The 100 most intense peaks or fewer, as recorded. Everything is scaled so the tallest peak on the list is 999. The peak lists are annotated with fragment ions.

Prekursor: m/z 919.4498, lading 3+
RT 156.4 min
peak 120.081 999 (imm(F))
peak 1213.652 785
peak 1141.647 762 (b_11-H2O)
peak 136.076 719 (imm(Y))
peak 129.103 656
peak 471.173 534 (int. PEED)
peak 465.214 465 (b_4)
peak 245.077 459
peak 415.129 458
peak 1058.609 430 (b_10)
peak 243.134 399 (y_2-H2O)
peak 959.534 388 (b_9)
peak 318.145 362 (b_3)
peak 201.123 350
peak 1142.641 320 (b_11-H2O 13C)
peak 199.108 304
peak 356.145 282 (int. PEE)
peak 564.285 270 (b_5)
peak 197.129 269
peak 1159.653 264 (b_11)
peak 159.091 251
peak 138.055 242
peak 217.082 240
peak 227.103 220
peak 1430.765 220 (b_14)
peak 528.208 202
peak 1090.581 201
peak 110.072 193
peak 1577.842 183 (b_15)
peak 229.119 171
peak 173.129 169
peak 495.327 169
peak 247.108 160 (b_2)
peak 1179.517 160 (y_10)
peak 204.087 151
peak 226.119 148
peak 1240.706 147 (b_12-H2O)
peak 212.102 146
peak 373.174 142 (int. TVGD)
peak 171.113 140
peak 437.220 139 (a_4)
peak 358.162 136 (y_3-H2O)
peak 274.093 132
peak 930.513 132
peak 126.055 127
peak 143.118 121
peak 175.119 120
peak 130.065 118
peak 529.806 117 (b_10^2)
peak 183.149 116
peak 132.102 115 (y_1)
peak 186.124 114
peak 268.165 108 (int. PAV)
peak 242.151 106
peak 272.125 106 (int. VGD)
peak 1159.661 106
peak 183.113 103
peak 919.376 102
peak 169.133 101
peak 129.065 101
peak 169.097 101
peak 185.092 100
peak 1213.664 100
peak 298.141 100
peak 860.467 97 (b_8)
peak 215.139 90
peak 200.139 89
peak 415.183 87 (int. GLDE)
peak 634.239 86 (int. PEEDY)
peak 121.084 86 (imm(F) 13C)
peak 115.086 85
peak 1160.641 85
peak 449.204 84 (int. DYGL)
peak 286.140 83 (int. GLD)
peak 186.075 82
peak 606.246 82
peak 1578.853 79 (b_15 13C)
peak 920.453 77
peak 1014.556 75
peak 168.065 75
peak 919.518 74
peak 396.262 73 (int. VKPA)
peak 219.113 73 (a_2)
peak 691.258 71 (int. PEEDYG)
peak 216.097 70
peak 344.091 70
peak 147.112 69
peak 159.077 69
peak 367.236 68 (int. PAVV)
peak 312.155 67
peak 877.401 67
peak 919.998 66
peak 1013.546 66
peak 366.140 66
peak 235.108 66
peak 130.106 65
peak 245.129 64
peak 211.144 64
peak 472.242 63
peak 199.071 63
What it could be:
#1 (+26.02)-YGAFVKPAVVTVGDFPEEDYGLDEI, 0.40
#2 anything else, 0.60
Precursor neutral mass: 2755.328 Da

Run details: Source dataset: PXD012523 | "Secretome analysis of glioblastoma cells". Species: Homo sapiens. The study asks which proteins glioblastoma cells secrete under hypoxia in a PERK-dependent way. Conditioned serum-free media from LN308 cells were collected after 72 h under hypoxia or normoxia, with or without the PERK inhibitor GSK2606414, and analysed by label-free shotgun proteomics. The sample: strain: LN308 glioblastoma cell line; material: conditioned medium (secretome); medium: serum-free DMEM; extract: ethanol-precipitated proteins, tryptic digest. Enzyme: trypsin. The experiment used Q Exactive as its mass spectrometer.